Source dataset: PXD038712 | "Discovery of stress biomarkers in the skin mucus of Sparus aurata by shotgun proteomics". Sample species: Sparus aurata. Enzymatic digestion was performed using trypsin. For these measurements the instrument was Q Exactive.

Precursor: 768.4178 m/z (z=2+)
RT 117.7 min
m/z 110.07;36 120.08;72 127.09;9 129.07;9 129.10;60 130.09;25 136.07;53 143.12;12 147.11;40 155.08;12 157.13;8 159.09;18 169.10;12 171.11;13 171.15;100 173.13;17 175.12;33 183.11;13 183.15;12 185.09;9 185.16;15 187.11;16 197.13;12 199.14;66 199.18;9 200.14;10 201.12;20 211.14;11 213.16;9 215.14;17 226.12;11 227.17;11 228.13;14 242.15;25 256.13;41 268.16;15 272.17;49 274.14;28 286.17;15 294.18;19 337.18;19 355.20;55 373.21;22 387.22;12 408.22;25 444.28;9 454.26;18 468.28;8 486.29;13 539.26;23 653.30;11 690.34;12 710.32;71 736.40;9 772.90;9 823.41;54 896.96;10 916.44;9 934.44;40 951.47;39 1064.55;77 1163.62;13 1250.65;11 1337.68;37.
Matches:
#1 VVSSVLQLGNMNFK (99%)
Modifications: none | Chemical formula: C68H114N18O20S | Theoretical neutral mass: 1534.8177 Da | Precursor mass error: +2.1 ppm | Share of listed intensity explained: 69% | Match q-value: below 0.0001 | Source protein: Myosin-9 (MYH9, A0A671YF00) | Organism: Sparus aurata | Observed mass: 1534.821 Da | Stretches of unproven order: none
Matched peaks:
m/z 110.07;36[?] 120.08;72[imm. F] 127.09;9[?] 129.07;9[?] 129.10;60[y1-H2O] 130.09;25[y1-NH3] 136.07;53[?] 143.12;12[int LG-CO] 147.11;40[y1] 155.08;12[?] 157.13;8[?] 159.09;18[?] 169.10;12[int VS-H2O] 171.11;13[int LG] 171.15;100[a2] 173.13;17[?] 175.12;33[?] 183.11;13[?] 183.15;12[?] 185.09;9[?] 185.16;15[int VL-CO] 187.11;16[int VS] 197.13;12[?] 199.14;66[b2] 199.18;9[?] 200.14;10[?] 201.12;20[?] 211.14;11[?] 213.16;9[int VL] 215.14;17[?] 226.12;11[?] 227.17;11[?] 228.13;14[?] 242.15;25[int LQ] 256.13;41[int VSS-H2O] 268.16;15[b3-H2O] 272.17;49[?] 274.14;28[int VSS] 286.17;15[b3] 294.18;19[y2] 337.18;19[?] 355.20;55[b4-H2O] 373.21;22[b4] 387.22;12[int SSVL] 408.22;25[y3] 444.28;9[?] 454.26;18[b5-H2O] 468.28;8[?] 486.29;13[?] 539.26;23[y4] 653.30;11[y5] 690.34;12[?] 710.32;71[y6] 736.40;9[?] 772.90;9[?] 823.41;54[y7] 896.96;10[?] 916.44;9[?] 934.44;40[y8-NH3] 951.47;39[y8] 1064.55;77[y9] 1163.62;13[y10] 1250.65;11[y11] 1337.68;37[y12].